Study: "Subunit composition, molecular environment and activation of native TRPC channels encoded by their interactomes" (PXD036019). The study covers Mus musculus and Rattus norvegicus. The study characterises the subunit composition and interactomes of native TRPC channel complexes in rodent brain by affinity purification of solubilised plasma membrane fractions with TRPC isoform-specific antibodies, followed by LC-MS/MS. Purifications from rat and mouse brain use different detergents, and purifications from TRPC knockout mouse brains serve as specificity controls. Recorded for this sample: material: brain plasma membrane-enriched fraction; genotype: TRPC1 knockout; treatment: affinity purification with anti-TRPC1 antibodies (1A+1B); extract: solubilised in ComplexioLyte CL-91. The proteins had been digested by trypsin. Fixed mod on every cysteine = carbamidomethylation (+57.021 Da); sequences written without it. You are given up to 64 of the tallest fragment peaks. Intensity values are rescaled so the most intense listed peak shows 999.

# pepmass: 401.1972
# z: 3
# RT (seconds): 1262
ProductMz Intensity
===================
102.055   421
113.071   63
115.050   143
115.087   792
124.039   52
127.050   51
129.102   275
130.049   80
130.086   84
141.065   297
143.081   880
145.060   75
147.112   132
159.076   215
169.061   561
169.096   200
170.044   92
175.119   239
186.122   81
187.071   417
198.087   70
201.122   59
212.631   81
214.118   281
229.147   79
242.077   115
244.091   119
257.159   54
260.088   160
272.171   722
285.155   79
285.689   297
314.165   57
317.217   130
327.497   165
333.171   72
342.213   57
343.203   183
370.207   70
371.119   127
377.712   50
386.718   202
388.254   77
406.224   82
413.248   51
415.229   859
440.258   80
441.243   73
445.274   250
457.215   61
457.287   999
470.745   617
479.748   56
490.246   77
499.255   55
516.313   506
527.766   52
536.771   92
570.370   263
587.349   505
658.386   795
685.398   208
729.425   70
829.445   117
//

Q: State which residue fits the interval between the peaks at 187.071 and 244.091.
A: The two peaks differ by 57.020; this matches glycine (G), residue mass 57.021.

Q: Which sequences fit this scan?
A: {"EGGEGSDLGKPR": "secure, 99%"}

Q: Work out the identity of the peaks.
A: a1 (102.055), int GG (115.050), int GS-H2O (127.050), int GS (145.060), a2 (159.076), b2-H2O (169.061), y1 (175.119), int GK (186.122), b2 (187.071), y4++ (229.147), int GSD-H2O (242.077), b3 (244.091), int GSD (260.088), y2 (272.171), y5++ (285.689), y6++ (343.203), y7-H2O++ (377.712), y7++ (386.718), y8-H2O++ (406.224), y8++ (415.229), y4-NH3 (440.258), y4 (457.287), y9-H2O++ (470.745), y9++ (479.748), y10-H2O++ (499.255), y11-H2O++ (527.766), y11++ (536.771), y5 (570.370), y6 (685.398), y8 (829.445)
Probable second peptide in the scan: AAAAAGAGLK [z=2] - b2 (143.081), y1 (147.112), b3 (214.118), b4 (285.155), y3 (317.217), y4 (388.254), y5 (445.274), y6 (516.313), y7 (587.349), y8 (658.386), y9 (729.425)